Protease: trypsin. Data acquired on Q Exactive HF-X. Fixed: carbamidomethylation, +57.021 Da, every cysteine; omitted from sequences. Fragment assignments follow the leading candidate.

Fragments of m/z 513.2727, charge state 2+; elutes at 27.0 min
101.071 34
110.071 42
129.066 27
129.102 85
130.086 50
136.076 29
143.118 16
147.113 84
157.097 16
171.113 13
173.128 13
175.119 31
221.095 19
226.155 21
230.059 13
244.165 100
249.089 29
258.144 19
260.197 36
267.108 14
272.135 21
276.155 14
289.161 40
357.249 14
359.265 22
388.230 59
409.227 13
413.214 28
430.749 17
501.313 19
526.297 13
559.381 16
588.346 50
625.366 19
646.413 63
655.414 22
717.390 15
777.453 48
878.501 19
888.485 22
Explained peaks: 129.102 y1-H2O | 130.086 y1-NH3 | 147.113 y1 | 221.095 a2 | 249.089 b2 | 260.197 y2 | 359.265 y3 | 430.749 y8-H2O²⁺ | 559.381 y5 | 646.413 y6 | 777.453 y7 | 878.501 y8
Top hit: M[+15.9949]TMSTVVLK
Reliability: very strong, 99%
Modifications: oxidation on M1
Formula: C43H80N10O14S2
Calculated mass: 1024.5297 Da
Matched intensity: 40%
Cleavages seen: 7 of 8
Order taken from the database: T5-V6